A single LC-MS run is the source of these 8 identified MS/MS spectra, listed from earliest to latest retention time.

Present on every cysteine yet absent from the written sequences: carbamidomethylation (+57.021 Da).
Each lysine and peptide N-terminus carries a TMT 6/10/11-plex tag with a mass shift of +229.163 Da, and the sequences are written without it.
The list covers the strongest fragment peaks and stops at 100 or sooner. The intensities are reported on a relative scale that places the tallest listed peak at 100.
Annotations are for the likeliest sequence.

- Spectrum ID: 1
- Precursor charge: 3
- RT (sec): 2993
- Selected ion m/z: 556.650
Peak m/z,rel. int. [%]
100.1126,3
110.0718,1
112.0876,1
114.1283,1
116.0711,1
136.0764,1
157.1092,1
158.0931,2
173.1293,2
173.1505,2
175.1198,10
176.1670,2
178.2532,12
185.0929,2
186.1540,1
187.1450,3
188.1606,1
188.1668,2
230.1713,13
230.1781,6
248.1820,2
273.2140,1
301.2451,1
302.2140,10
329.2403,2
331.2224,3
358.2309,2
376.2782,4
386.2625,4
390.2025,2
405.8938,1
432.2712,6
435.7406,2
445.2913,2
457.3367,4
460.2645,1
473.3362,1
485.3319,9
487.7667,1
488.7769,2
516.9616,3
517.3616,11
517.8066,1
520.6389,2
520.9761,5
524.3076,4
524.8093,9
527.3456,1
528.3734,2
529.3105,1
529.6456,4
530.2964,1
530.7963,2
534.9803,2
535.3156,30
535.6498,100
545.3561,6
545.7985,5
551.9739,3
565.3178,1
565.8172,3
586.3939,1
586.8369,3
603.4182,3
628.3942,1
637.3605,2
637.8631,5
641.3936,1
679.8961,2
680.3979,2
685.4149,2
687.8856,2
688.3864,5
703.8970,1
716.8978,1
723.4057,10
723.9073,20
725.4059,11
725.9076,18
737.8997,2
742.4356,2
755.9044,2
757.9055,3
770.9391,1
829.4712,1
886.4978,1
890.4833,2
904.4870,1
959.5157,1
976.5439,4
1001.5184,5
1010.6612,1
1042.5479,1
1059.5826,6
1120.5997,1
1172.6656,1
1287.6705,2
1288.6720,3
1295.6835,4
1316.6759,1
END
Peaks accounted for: 175.12 = y1 +R, 603.42 = y3 +KA, 302.21 = y3 2+, 460.26 = y7 2+, 976.54 = y8 +G, 488.78 = y8 2+, 331.22 = b1 +T, 432.27 = b2 +T, 545.36 = b3 +I, 157.11 = y1-H2O, 158.09 = y1-NH3, 586.39 = y3-NH3, 959.52 = y8-NH3, 1059.58 = y9-CH4SO, 1172.67 = y10-CH4SO, 527.35 = b3-H2O, 628.39 = b4-CH4SO, 685.41 = b5-CH4SO, 742.44 = b6-CH4SO, 829.47 = b7-CH4SO, 886.50 = b8-CH4SO, 1001.52 = b9-CH4SO, 517.36 = a3, 535.32 = precursor-CH4SO 3+, 112.09 = immonium R-NH3, 230.17 = whole tag
Sequence: TTIM[+15.9949]GGSGDKAR (very likely)
Modified residues: oxidation on M4; Calculated mass: 1666.9078 Da; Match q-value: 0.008; Protein: 60 kDa chaperonin (Dhaf_0740, B8FW18); Precursor neutral mass: 1666.928 Da

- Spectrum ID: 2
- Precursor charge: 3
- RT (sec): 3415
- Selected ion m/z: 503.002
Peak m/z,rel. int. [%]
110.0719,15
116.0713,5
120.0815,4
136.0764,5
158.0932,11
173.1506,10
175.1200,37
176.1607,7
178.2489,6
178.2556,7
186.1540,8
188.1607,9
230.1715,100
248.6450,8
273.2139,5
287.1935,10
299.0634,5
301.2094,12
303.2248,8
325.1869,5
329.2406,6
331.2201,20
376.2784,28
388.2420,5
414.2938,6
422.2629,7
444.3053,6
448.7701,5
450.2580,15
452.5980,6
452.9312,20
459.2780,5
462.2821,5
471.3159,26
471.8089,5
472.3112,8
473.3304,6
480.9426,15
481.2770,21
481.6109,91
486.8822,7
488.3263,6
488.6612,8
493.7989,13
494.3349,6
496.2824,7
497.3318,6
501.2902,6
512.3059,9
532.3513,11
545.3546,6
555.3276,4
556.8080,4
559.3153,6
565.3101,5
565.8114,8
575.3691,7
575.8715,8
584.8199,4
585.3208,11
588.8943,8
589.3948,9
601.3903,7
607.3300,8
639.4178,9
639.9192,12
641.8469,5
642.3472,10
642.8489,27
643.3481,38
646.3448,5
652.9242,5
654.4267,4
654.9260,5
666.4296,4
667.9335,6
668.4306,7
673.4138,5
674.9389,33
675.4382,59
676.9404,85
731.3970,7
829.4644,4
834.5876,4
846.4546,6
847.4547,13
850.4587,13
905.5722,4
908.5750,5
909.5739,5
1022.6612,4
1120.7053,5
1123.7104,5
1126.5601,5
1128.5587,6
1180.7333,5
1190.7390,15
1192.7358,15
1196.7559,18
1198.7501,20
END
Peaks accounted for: 376.28 = y1 +K, 834.59 = y3 +TK, 532.35 = y5 2+ +TQ, 588.89 = y6 2+ +I, 331.22 = b1 +T, 444.31 = b2 +I, 545.35 = b3 +T, 673.41 = b4 +Q, 303.22 = a1, 497.33 = precursor-NH3 3+, 230.17 = whole tag, 589.39 = y6 2+ isotope
Sequence: TITQTKK (very likely)
Modified residues: only the fixed ones; Calculated mass: 1505.9750 Da; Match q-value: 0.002; Protein: Small ribosomal subunit protein uS17 (rpsQ, B8G1X5); Precursor neutral mass: 1505.984 Da

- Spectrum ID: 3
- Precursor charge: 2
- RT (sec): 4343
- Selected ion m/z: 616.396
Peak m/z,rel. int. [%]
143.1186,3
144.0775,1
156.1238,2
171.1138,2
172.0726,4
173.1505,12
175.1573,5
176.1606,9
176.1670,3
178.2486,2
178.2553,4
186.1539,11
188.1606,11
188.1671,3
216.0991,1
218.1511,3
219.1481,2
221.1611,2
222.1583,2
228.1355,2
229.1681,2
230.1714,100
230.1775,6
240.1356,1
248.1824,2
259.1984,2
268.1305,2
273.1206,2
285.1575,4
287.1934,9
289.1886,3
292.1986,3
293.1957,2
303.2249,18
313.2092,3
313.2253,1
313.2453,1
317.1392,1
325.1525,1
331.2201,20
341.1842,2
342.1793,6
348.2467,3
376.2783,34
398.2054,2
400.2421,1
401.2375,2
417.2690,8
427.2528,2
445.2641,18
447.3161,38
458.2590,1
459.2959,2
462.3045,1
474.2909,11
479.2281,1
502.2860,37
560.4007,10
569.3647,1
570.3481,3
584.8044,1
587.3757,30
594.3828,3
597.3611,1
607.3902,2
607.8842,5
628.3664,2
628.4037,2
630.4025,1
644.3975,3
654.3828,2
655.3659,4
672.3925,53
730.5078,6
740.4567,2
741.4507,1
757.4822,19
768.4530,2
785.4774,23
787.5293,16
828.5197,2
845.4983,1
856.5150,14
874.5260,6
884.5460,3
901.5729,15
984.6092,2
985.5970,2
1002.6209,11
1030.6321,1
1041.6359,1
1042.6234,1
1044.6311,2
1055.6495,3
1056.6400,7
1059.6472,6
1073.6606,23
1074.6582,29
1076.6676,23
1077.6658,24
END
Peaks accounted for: 376.28 = y1 +K, 447.32 = y2 +A, 560.40 = y3 +I, 730.51 = y5 +LG, 787.53 = y6 +G, 901.57 = y7 +N, 331.22 = b1 +T, 445.26 = b2 +N, 502.29 = b3 +G, 672.39 = b5 +LG, 785.48 = b6 +I, 856.52 = b7 +A, 884.55 = y7-NH3, 427.25 = b2-H2O, 597.36 = b4-H2O, 654.38 = b5-H2O, 655.37 = b5-NH3, 768.45 = b6-NH3, 303.22 = a1, 417.27 = a2, 474.29 = a3, 644.40 = a5, 757.48 = a6, 828.52 = a7, 607.39 = precursor-H2O 2+, 607.88 = precursor-NH3 2+, 143.12 = GL-CO internal, 144.08 = NG-CO internal, 171.11 = GL internal, 172.07 = NG internal, 228.14 = GLG internal, 285.16 = NGL internal, 342.18 = NGLG internal, 230.17 = whole tag
Sequence: TNGLGIAK (near certain)
Modified residues: only the fixed ones; Calculated mass: 1230.7702 Da; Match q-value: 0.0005; Protein: Outer membrane efflux protein (Dhaf_4480, B8FWI3); Precursor neutral mass: 1230.777 Da

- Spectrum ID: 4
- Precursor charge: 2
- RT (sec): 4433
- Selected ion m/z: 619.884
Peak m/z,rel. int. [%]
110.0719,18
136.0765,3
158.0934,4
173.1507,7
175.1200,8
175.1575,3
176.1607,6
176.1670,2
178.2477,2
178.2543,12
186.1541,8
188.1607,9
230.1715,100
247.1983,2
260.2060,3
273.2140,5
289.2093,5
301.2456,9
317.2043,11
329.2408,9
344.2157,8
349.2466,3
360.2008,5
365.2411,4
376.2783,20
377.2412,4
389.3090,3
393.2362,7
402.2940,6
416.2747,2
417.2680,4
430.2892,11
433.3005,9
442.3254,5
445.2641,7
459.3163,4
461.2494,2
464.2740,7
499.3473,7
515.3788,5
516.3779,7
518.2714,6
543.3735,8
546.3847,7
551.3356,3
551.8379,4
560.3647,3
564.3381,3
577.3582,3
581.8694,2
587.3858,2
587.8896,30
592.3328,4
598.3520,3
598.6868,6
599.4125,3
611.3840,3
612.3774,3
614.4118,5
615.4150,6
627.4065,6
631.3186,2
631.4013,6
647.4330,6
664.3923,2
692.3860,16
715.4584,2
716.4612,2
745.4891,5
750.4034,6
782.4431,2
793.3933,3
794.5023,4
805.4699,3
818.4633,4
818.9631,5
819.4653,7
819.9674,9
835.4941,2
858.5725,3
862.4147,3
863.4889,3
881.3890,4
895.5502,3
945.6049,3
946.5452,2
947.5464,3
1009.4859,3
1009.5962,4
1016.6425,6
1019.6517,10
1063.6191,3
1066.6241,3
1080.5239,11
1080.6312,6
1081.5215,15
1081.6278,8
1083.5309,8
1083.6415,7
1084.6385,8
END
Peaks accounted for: 376.28 = y1 +K, 546.38 = y3 +GI, 647.43 = y4 +T, 794.50 = y5 +F, 895.55 = y6 +T, 344.22 = b1 +N, 445.26 = b2 +T, 592.33 = b3 +F, 750.40 = b5 +TG, 863.49 = b6 +I, 417.27 = a2, 564.34 = a3, 835.49 = a6, 230.17 = whole tag
Sequence: NTFTGIK (very likely)
Modified residues: only the fixed ones; Calculated mass: 1237.7436 Da; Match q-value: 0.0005; Protein: Binding-protein-dependent transport systems inner membrane component (Dhaf_2803, B8FXA8); Precursor neutral mass: 1237.753 Da

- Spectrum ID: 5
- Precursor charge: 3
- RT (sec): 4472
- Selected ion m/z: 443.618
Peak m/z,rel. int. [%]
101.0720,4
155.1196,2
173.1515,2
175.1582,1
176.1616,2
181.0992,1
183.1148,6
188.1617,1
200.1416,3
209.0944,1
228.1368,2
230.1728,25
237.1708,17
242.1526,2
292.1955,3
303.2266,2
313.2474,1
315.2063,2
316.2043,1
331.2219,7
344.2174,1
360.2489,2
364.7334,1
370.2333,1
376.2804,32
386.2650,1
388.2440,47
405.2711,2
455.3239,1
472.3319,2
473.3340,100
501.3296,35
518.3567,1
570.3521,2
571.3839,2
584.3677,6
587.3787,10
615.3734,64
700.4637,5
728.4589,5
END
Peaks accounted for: 376.28 = y1 +K, 473.33 = y2 +P, 237.17 = y2 2+, 331.22 = b1 +T, 388.24 = b2 +G, 501.33 = b3 +I, 615.37 = b4 +N, 728.46 = b5 +L, 455.32 = y2-H2O, 584.37 = y3-NH3, 370.23 = b2-H2O, 303.23 = a1, 360.25 = a2, 587.38 = a4, 700.46 = a5, 200.14 = IN-CO internal, 228.14 = IN internal, 242.15 = LQ internal, 101.07 = immonium Q, 230.17 = whole tag
Sequence: TGINLQPK (near certain)
Modified residues: only the fixed ones; Calculated mass: 1327.8229 Da; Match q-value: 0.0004; Protein: Peptidase M29 aminopeptidase II (Dhaf_2902, B8FYK2); Precursor neutral mass: 1327.832 Da

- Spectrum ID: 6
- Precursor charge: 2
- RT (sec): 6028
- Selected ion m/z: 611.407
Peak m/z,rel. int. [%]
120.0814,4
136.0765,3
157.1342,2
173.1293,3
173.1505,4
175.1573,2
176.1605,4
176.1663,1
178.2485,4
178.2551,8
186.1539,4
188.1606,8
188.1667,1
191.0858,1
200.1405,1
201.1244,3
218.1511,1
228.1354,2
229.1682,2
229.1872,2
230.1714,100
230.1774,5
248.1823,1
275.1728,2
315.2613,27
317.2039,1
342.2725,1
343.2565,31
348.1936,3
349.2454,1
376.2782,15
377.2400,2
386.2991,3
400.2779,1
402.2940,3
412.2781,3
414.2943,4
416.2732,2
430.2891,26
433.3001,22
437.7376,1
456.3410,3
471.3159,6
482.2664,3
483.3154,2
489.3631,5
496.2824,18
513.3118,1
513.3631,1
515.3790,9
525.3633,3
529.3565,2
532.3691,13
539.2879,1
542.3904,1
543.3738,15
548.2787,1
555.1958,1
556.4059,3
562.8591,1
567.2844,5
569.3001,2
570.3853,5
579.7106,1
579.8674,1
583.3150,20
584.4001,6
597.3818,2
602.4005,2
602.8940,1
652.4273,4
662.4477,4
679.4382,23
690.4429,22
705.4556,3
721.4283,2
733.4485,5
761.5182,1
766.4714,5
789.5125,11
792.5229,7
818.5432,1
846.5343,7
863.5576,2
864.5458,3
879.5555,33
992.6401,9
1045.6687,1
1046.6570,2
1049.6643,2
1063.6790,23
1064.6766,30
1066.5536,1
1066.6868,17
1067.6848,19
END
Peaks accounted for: 376.28 = y1 +K, 433.30 = y2 +G, 532.37 = y3 +V, 679.44 = y4 +F, 792.52 = y5 +I, 879.56 = y6 +S, 343.26 = b1 +I, 430.29 = b2 +S, 543.37 = b3 +I, 690.44 = b4 +F, 789.51 = b5 +V, 846.53 = b6 +G, 416.27 = y2-NH3, 412.28 = b2-H2O, 525.36 = b3-H2O, 315.26 = a1, 402.29 = a2, 515.38 = a3, 662.45 = a4, 761.52 = a5, 818.54 = a6, 602.40 = precursor-H2O 2+, 602.89 = precursor-NH3 2+, 173.13 = SI-CO internal, 201.12 = SI internal, 348.19 = SIF internal, 120.08 = immonium F, 230.17 = whole tag
Sequence: ISIFVGK (near certain)
Modified residues: only the fixed ones; Calculated mass: 1220.7898 Da; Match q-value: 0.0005; Protein: Tripartite ATP-independent periplasmic transporter DctQ component (Dhaf_1242, B8G184); Precursor neutral mass: 1220.799 Da

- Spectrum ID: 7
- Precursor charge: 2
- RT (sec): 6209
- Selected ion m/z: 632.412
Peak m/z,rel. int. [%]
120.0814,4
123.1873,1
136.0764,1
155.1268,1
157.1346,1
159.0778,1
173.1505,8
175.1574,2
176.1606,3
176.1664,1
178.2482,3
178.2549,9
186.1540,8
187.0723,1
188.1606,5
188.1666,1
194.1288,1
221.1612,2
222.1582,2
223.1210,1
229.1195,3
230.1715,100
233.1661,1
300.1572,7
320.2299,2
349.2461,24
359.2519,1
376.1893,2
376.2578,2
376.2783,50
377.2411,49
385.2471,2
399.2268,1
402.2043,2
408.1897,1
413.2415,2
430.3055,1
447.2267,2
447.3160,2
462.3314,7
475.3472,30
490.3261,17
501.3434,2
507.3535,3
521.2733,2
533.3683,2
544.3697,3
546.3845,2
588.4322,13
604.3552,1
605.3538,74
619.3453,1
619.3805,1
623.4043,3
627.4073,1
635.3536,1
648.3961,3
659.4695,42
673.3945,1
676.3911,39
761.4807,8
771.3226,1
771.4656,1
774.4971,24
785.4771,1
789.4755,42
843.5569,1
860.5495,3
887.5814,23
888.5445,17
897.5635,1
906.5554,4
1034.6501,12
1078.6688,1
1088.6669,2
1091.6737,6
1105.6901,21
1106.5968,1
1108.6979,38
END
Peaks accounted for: 376.28 = y1 +K, 475.35 = y2 +V, 588.43 = y3 +L, 659.47 = y4 +A, 774.50 = y5 +D, 887.58 = y6 +I, 377.24 = b1 +F, 490.33 = b2 +I, 605.35 = b3 +D, 676.39 = b4 +A, 789.48 = b5 +L, 888.54 = b6 +V, 359.25 = y1-NH3, 771.47 = b5-H2O, 349.25 = a1, 462.33 = a2, 648.40 = a4, 761.48 = a5, 860.55 = a6, 623.40 = precursor-H2O 2+, 159.08 = DA-CO internal, 187.07 = DA internal, 229.12 = ID internal, 300.16 = IDA internal, 399.23 = DALV internal, 413.24 = IDAL internal, 120.08 = immonium F, 230.17 = whole tag
Sequence: FIDALVK (near certain)
Modified residues: only the fixed ones; Calculated mass: 1262.8004 Da; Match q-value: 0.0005; Protein: Peptidoglycan-binding LysM (Dhaf_2242, B8FSR2); Precursor neutral mass: 1262.809 Da

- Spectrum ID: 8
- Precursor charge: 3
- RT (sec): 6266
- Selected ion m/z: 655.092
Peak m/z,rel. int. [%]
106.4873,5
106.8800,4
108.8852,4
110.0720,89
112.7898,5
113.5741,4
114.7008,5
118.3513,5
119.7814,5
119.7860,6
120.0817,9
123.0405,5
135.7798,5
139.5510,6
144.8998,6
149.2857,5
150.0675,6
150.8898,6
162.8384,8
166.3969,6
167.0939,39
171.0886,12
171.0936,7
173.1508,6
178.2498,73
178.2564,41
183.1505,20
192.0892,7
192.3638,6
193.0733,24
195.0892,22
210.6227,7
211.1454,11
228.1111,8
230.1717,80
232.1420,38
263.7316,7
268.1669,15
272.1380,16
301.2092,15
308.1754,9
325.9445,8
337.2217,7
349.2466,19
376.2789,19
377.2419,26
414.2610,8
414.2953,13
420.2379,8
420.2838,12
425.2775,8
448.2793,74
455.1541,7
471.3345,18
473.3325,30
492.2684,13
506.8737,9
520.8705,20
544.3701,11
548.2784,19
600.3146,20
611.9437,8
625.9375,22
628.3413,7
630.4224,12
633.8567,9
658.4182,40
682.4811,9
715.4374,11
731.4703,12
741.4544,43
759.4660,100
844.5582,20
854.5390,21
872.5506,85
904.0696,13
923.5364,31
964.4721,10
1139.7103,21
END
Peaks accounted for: 232.14 = y2 +GR, 600.31 = y6, 923.54 = y9 +PLL, 301.21 = b1 +A, 414.30 = b2 +L, 471.33 = b5 2+ +IGK, 520.87 = b6 2+ +V, 625.94 = b8 2+ +PL, 682.48 = b9 2+ +L, 230.17 = whole tag
Sequence: ALIGKVPLLPGVDGR (very likely)
Modified residues: only the fixed ones; Calculated mass: 1962.2396 Da; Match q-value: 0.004; Protein: Tryptophan--tRNA ligase (Dhaf_3426, B8FPL2); Precursor neutral mass: 1962.254 Da

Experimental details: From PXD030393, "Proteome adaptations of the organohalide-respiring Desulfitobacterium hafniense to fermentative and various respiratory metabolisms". Source organism: Desulfitobacterium hafniense DCB-2. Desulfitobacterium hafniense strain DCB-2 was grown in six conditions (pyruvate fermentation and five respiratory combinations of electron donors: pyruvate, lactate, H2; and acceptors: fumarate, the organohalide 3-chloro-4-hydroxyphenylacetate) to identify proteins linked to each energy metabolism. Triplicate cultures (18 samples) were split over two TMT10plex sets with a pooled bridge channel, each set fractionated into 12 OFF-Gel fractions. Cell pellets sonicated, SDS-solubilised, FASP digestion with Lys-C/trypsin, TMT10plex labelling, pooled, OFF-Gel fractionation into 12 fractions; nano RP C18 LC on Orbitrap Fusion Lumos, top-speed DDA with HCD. Sample details: strain: DCB-2; material: cells; extract: OFF-Gel peptide fraction; fraction: 12. Digestion protease: trypsin. How were the spectra acquired? On Orbitrap Fusion Lumos, using HCD.